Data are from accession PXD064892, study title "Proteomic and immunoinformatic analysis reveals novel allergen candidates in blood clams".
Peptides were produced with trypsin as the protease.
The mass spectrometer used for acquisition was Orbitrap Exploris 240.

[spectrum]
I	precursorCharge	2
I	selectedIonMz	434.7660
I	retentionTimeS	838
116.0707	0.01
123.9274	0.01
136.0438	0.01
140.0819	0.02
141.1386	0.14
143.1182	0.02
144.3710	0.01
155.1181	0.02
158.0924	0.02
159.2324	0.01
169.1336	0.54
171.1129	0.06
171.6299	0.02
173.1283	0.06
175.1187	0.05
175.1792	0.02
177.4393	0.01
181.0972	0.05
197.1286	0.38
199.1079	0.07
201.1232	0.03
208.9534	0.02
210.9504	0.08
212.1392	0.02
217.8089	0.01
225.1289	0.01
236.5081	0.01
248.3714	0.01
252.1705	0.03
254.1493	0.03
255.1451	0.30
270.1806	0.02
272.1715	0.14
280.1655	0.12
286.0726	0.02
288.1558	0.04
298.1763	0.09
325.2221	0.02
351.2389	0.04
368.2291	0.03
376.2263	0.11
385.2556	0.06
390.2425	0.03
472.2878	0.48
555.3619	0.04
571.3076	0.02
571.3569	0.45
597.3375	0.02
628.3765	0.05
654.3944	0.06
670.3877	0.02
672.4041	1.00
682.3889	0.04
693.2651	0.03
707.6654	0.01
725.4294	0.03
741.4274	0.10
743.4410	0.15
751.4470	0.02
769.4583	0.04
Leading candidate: [Dimethyl]-APSSLPLR
Match probability: 50%
Alternatives: LSPVISPR, probability 10%; [Dimethyl]-APSSLLPR, probability 5%; none of these, probability 35%
Matched peaks (first sequence): 175.1187 (y1), 385.2556 (y3), 672.4041 (y6), 769.4583 (y7), 197.1286 (b2), 158.0924 (y1-NH3), 368.2291 (y3-NH3), 654.3944 (y6-H2O), 751.4470 (y7-H2O), 376.2263 (y7-H2O^2+), 169.1336 (a2), 173.1283 (SL-CO internal), 201.1232 (SL internal), 280.1655 (SLP-H2O internal), 288.1558 (SSL internal), 298.1763 (SLP internal)